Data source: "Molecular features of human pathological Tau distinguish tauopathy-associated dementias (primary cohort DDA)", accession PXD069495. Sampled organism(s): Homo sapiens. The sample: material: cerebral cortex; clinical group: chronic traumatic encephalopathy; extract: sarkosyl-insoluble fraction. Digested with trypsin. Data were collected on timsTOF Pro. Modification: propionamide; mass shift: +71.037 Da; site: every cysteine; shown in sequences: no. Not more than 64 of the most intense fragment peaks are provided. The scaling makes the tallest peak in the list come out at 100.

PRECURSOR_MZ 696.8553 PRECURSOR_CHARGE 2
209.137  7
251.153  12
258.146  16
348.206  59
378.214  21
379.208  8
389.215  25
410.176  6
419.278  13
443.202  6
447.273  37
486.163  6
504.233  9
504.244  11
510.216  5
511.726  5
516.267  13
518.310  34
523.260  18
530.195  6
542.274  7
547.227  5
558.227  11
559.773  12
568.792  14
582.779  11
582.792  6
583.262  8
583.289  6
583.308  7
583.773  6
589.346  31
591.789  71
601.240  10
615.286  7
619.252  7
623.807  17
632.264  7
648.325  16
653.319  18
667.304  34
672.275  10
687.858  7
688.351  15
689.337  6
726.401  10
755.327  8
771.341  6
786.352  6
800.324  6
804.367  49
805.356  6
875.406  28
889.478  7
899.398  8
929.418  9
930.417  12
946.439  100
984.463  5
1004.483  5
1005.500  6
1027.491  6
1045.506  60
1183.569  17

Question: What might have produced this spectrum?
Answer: {"PLHVAAHYDNQK": "99%"}

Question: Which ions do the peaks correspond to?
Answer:
946.439  y8
591.789  y10^2
1045.506  y9
348.206  b3
804.367  y6
447.273  b4
667.304  y5
518.310  b5
589.346  b6
875.406  y7
389.215  y3
523.260  y9^2
623.807  b11^2
258.146  y2-NH3
648.325  y11^2
688.351  p-NH3^2
419.278  a4
559.773  b10^2
251.153  LH internal
504.244  y4
582.779  y10-H2O^2
726.401  b7
929.418  y8-NH3
379.208  HVAA internal
615.286  b11-NH3^2
889.478  b8
687.858  p-H2O^2
1027.491  y9-H2O
443.202  AAHY internal
786.352  y6-H2O
1004.483  b9

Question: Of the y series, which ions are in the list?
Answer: y3, y4, y5, y6, y7, y8, y9, y10 and y11.

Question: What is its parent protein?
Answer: Ankyrin-2 (ANK2, Q01484), residues 599 to 610 (shared; other genes: 1).

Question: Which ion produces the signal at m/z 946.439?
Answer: m/z 946.439 is assigned as y8, that is, the last 8 residues (AAHYDNQK), charge 1+.

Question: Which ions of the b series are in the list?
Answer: b3, b4, b5, b6, b7, b8, b9, b10 and b11.